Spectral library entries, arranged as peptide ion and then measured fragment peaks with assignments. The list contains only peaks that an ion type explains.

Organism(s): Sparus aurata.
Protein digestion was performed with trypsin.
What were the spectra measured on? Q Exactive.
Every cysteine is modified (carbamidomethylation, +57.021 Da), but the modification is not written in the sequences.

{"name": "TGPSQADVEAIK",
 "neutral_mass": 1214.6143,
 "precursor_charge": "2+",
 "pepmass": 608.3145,
 "mz_array": [84.081, 86.097, 129.102, 130.087, 147.113, 460.277, 529.278, 745.405, 873.457, 960.492],
 "intensity_array": [50, 65, 67, 67, 73, 69, 100, 91, 58, 81],
 "assignment": ["immonium K-NH3", "immonium L/I", "y1-H2O", "y1-NH3", "y1", "y4", "y10(2+)", "y7", "y8", "y9"]}
Probability: 99%

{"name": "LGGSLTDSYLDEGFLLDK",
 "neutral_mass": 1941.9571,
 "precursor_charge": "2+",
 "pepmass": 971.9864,
 "mz_array": [171.113, 202.082, 228.134, 262.139, 297.155, 315.166, 375.223, 488.306, 692.395, 821.436, 936.464, 1049.547, 1299.655, 1414.661, 1515.709, 1516.720],
 "intensity_array": [36, 39, 43, 44, 80, 41, 30, 38, 100, 65, 84, 87, 46, 69, 70, 75],
 "assignment": ["b2", "int(GGS)", "b3", "y2", "b4-H2O", "b4", "y3", "y4", "y6", "y7", "y8", "y9", "y11", "y12", "y13", "y13 iso1"]}
Probability: 99%

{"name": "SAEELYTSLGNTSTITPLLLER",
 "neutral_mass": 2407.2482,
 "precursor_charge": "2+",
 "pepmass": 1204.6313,
 "mz_array": [175.119, 259.092, 270.109, 288.119, 304.161, 372.176, 399.151, 417.161, 417.244, 502.251, 512.234, 530.245, 530.329, 693.307, 740.465, 841.513, 863.375, 954.594, 976.456, 1055.642, 1142.678, 1243.719, 1340.751, 1357.768, 1396.777, 1397.770, 1414.788, 1527.879, 1597.890, 1614.905, 1715.953, 1879.022],
 "intensity_array": [11, 14, 6, 9, 13, 10, 10, 22, 17, 9, 12, 24, 12, 8, 58, 57, 6, 13, 7, 17, 33, 15, 6, 23, 10, 12, 100, 31, 6, 42, 50, 19],
 "assignment": ["y1", "int(EE)", "b3-H2O", "b3", "y2", "int(EEL)", "b4-H2O", "b4", "y3", "a5", "b5-H2O", "b5", "y4", "b6", "y6", "y7", "b8-H2O", "y8", "b9-H2O", "y9", "y10", "y11", "y12-NH3", "y12", "y13-H2O", "y13-NH3", "y13", "y14", "y15-NH3", "y15", "y16", "y17"]}
Probability: 99%